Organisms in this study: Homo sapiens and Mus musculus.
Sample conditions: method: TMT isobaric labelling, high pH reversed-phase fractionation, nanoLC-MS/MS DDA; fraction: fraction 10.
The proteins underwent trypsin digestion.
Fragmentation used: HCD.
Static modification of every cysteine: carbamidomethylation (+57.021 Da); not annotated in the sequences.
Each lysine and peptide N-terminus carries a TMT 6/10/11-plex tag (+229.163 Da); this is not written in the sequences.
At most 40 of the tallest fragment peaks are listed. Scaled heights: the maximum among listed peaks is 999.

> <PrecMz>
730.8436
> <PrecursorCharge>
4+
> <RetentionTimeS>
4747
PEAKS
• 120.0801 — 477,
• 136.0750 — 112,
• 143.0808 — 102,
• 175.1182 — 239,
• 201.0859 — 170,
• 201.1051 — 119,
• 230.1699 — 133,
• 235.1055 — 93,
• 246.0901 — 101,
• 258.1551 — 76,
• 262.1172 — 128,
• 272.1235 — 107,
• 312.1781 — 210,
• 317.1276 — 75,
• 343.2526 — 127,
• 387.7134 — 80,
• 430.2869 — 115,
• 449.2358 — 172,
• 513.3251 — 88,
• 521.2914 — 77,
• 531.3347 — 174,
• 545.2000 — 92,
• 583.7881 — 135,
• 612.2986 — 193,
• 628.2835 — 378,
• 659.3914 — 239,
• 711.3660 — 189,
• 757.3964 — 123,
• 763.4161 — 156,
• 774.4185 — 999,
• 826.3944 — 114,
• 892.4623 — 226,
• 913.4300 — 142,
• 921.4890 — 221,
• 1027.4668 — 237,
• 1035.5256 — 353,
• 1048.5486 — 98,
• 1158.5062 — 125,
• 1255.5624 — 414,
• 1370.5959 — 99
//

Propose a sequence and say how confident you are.
LSTQDFNMAAEIDPMNSDVYHHR (confident)

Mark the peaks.
y1+ at 175.1182, y2+ at 312.1781, y3+ at 449.2358, y4+ at 612.2986, y5+ at 711.3660, y6+ at 826.3944, y7+ at 913.4300, y8+ at 1027.4668, y9+ at 1158.5062, y10+ at 1255.5624, y10++ at 628.2835, y11+ at 1370.5959, b1+ at 343.2526, b2+ at 430.2869, b3+ at 531.3347, b4+ at 659.3914, b5+ at 774.4185, b6+ at 921.4890, b7+ at 1035.5256, b3-H2O+ at 513.3251, b5-NH3+ at 757.3964, AA internal at 143.0808, AE internal at 201.0859, NM internal at 246.0901, FN internal at 262.1172, AAE internal at 272.1235, NMA internal at 317.1276, PMNSD internal at 545.2000, imm F at 120.0801, imm Y at 136.0750, cleaved tag at 230.1699

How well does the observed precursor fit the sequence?
Computed m/z 730.8443, giving -1.0 ppm error.

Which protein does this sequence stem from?
Mitochondrial import receptor subunit TOM70 (Tomm70, Q9CZW5, Mus musculus), residues 388 to 410; it is shared, with other genes numbering 1.